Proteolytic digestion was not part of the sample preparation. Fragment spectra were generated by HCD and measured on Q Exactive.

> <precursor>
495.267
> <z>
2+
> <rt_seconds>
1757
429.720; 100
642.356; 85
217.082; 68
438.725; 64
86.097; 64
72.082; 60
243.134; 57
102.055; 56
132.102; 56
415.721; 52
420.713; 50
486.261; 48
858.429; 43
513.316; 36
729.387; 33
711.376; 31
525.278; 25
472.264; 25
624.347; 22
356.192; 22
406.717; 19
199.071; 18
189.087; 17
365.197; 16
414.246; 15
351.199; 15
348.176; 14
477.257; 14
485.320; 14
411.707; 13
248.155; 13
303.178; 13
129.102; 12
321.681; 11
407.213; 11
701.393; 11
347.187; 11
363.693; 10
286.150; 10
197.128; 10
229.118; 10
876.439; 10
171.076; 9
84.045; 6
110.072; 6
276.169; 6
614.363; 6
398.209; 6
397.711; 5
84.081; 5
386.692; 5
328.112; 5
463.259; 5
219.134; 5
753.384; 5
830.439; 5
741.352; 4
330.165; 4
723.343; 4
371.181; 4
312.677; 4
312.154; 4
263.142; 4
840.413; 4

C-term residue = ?
Leucine or isoleucine, written L/I.

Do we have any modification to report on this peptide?
No reportable modification.

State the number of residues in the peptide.
The peptide has 8 residues.

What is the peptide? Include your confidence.
REKVESEL (confidence 0.99)

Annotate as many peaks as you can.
[(132.102, "y1"), (348.176, "y3"), (286.150, "b2"), (414.246, "b3"), (513.316, "b4"), (642.356, "b5"), (321.681, "b5++"), (729.387, "b6"), (365.197, "b6++"), (858.429, "b7"), (429.720, "b7++"), (243.134, "y2-H2O"), (330.165, "y3-H2O"), (248.155, "b4-H2O++"), (624.347, "b5-H2O"), (312.677, "b5-H2O++"), (711.376, "b6-H2O"), (356.192, "b6-H2O++"), (840.413, "b7-H2O"), (420.713, "b7-H2O++"), (485.320, "a4"), (614.363, "a5"), (701.393, "a6"), (830.439, "a7"), (486.261, "parent-H2O++"), (189.087, "internal ES-CO"), (199.071, "internal ES-H2O"), (217.082, "internal ES"), (229.118, "internal VE"), (72.082, "immonium V"), (84.045, "immonium E-H2O"), (84.081, "immonium K-NH3"), (86.097, "immonium L/I"), (102.055, "immonium E")]

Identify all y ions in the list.
y1 and y3.

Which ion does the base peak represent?
Ion: b7++. m/z: 429.720. Corresponds to the first 7 residues (REKVESE), charge 2+.

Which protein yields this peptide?
14-3-3 protein theta (YWHAQ, P27348), residues 83 to 90; the same sequence is also encoded elsewhere (other genes: 1).